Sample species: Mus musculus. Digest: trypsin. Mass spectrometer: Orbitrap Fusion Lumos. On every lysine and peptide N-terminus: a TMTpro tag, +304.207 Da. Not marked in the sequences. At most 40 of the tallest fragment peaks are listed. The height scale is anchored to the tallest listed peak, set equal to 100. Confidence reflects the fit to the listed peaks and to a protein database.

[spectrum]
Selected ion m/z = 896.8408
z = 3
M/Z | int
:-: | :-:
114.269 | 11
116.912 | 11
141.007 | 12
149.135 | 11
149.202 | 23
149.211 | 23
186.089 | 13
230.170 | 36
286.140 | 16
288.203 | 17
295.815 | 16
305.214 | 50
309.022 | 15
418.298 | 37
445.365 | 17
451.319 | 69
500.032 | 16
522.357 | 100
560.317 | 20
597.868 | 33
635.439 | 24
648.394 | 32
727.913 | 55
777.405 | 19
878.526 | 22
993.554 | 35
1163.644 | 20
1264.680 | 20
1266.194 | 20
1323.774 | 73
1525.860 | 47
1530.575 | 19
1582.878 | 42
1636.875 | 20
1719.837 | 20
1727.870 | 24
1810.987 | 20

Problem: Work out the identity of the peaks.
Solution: 451.32 -> y1; 522.36 -> y2; 635.44 -> y3; 878.53 -> y5; 993.55 -> y6; 597.87 -> b5(2+); 1323.77 -> b6; 727.91 -> b7(2+); 1525.86 -> b8; 1582.88 -> b9; 1810.99 -> b11; 286.14 -> GLD internal; 305.21 -> cleaved tag

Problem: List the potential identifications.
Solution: KNLTEEMAGLDENIAK
Reliability: firm

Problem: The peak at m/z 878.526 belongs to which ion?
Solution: At m/z 878.526: y5, corresponding to the last 5 residues (ENIAK), charge 1+.

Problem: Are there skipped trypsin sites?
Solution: The chain stayed uncut after K1, which makes 1.